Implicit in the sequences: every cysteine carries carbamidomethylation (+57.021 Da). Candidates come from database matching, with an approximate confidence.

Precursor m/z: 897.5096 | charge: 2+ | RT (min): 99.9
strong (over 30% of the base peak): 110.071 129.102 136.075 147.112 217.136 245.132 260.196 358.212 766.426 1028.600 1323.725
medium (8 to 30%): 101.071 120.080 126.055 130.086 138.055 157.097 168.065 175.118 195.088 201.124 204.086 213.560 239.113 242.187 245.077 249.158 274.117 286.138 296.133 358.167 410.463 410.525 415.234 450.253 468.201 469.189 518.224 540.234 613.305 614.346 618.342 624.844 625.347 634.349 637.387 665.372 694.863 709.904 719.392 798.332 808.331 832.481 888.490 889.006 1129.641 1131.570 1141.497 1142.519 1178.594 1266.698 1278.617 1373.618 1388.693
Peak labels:
m/z 110.07: immonium H
m/z 129.10: y1-18
m/z 130.09: y1-17
m/z 147.11: y1
m/z 195.09: int. GH
m/z 217.14: a2
m/z 239.11: int. HT
m/z 242.19: y2-18
m/z 245.13: b2
m/z 260.20: y2
m/z 296.13: int. GHT
m/z 358.21: b3
m/z 618.34: y6
m/z 624.84: y12-18^2
m/z 625.35: y12-17^2
m/z 637.39: a6
m/z 665.37: b6
m/z 709.90: y14-18^2
m/z 719.39: y7
m/z 766.43: b7
m/z 832.48: y8
m/z 889.01: prec-17^2
m/z 1028.60: y10
m/z 1129.64: y11
m/z 1266.70: y12
m/z 1323.73: y13
Potential peptides:
1. MIILGHTPVLTSAAEIK	99%
Modified residues: none
Protein: Methyltransferase domain-containing protein (DPMN_152904, A0A9D4FI52)
Protein positions: 352-368
Observed mass: 1793.005 Da

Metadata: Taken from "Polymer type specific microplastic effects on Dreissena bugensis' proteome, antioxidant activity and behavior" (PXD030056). The sample was obtained from Dreissena rostriformis bugensis. Protease used: trypsin. Recorded on Q Exactive HF-X.